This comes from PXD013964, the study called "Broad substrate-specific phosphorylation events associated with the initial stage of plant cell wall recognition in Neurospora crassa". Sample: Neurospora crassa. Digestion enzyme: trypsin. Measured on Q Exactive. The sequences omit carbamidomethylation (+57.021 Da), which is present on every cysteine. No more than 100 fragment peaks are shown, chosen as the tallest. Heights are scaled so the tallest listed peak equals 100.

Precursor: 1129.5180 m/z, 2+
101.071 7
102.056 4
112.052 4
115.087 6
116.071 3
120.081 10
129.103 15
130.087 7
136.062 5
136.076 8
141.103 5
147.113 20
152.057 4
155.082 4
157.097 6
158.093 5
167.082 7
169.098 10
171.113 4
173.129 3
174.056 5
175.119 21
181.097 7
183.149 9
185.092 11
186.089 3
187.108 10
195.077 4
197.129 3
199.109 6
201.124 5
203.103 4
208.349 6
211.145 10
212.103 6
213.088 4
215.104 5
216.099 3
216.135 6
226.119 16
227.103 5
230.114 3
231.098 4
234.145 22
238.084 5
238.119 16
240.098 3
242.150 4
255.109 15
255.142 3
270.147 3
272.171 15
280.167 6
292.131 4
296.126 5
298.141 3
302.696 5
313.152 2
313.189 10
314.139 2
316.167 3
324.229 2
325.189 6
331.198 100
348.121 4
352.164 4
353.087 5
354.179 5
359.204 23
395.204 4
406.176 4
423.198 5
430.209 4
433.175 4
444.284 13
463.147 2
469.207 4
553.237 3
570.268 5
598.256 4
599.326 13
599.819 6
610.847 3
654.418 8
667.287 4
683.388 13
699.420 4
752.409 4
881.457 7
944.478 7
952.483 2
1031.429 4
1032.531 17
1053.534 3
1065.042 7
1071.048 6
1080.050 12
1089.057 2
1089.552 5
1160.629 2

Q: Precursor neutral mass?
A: Computed: 2257.021 Da. Method: (m/z − 1.00728) × 2.

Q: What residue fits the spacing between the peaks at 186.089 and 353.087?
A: The distance between the peaks is 166.998, which fits the residue mass of serine (S) with phosphorylation, 166.998.

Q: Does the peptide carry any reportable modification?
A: Yes, the peptide is modified: phosphorylation on S3.

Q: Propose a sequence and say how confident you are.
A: NAS[Phospho]PAFNNAMYQTNPIIPSK (highly likely) / NASPAFNNAMYQT[Phospho]NPIIPSK (less likely)

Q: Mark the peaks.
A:
y1	147.11
y2	234.15
y3	331.20
y4	444.28
y6	654.42
y10	1160.63
b2	186.09
b3	353.09
y1-H2O	129.10
y1-NH3	130.09
y2-H2O	216.14
y3-H2O	313.19
y17-H2O 2+	944.48
b3-H3PO4	255.11
b4-H3PO4	352.16
b5-H3PO4	423.20
b6-H3PO4	570.27
a2	158.09
internal-TNP	313.15
internal-PAF	316.17
internal-PII	324.23
internal-NPI	325.19
internal-PAFN	430.21
imm Q	101.07
imm F	120.08
imm Y	136.08

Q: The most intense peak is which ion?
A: Ion y3 is the peak at m/z 331.198: the last 3 residues (PSK), charge 1+.